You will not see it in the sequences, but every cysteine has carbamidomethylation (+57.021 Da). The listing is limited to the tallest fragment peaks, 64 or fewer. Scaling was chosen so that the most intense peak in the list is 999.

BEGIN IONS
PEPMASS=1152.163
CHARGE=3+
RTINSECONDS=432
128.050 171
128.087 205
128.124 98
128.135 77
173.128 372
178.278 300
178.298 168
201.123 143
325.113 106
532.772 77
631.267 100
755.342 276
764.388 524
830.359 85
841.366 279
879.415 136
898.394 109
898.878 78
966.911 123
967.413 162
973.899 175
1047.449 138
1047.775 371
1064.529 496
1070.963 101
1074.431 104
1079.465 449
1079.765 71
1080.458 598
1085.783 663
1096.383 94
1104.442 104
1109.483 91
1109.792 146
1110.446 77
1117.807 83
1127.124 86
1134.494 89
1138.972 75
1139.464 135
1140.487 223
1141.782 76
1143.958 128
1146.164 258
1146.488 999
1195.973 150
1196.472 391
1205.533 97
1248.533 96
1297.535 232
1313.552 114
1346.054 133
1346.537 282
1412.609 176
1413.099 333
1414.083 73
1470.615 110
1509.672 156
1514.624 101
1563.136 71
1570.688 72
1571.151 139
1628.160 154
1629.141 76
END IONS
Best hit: SLNGGSDAQESNHPQHNGDSNEDGKDSREASSK - fairly high
Formula: C133H208N48O61
Matched intensity: 49%
Backbone bonds with an ion: 12 of 32
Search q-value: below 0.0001
Taxon: Mus musculus
What each peak is: precursor-NH3 3+ (1146.488); y7 (764.388); y10 (1064.529); y20 2+ (1079.465); b23 2+ isotope (1196.472); a2 (173.128); y16 2+ (841.366); y14 2+ (755.342); precursor-H2O 3+ (1146.164); b13 (1297.535); y26 2+ (1412.609); y18 2+ isotope (967.413); y14 (1509.672); b23 2+ (1195.973); b2 (201.123); y8 (879.415); b26 2+ (1346.054); y18 2+ (966.911); y17 2+ (898.394); y20-NH3 2+ (1070.963); b7 (631.267); y23 2+ (1248.533); b9 (830.359); y10 2+ (532.772)

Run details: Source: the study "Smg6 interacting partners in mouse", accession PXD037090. Species of origin: Mus musculus. Conditions of this sample: material: chromatoid body from testis; genotype: Smg6 germ-cell conditional knockout (Ngn3-Cre); extract: DDX4 immunoprecipitation (chromatoid body isolation). Digestion of the proteins employed trypsin. Spectra from LTQ Orbitrap Elite, fragmentation method HCD.